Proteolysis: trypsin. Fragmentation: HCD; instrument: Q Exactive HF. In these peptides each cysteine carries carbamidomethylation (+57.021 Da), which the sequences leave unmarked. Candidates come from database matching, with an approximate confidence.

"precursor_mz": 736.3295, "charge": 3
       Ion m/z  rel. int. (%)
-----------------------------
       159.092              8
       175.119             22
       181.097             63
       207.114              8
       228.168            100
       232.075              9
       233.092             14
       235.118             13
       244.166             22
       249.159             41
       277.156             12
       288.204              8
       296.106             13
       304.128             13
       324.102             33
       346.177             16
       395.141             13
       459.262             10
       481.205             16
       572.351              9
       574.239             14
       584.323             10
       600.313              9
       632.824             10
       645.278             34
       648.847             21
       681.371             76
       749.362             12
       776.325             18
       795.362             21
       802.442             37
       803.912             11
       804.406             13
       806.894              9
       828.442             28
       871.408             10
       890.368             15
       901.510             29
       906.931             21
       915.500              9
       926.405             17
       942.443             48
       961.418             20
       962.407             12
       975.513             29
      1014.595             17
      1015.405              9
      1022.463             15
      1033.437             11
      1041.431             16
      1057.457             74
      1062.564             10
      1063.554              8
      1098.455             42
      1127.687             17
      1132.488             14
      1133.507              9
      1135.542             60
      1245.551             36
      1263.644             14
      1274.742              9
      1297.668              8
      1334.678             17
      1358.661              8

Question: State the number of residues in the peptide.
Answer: Residue count: 17.

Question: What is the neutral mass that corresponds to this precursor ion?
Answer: The value is 2205.967 Da, the product of (m/z − 1.00728) and 3.

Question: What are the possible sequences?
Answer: YCAAEDYAKCFFPFVYR, 0.99

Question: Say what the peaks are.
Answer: {"y1": 175.12, "y4": 584.32, "y5": 681.37, "y6": 828.44, "y7": 975.51, "y8": 1135.54, "y9": 1263.64, "y10": 1334.68, "y12^2+": 806.89, "y13^2+": 871.41, "y14^2+": 906.93, "y15^2+": 942.44, "y16^2+": 1022.46, "b2": 324.10, "b3": 395.14, "b15-H2O^2+": 926.41, "a2": 296.11}

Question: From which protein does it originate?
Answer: Fibronectin type-II domain-containing protein (LOC100070087, A0A3Q2HNU3), residues 80 to 96.

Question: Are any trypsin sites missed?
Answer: The enzyme failed to cut after K9, giving a count of 1.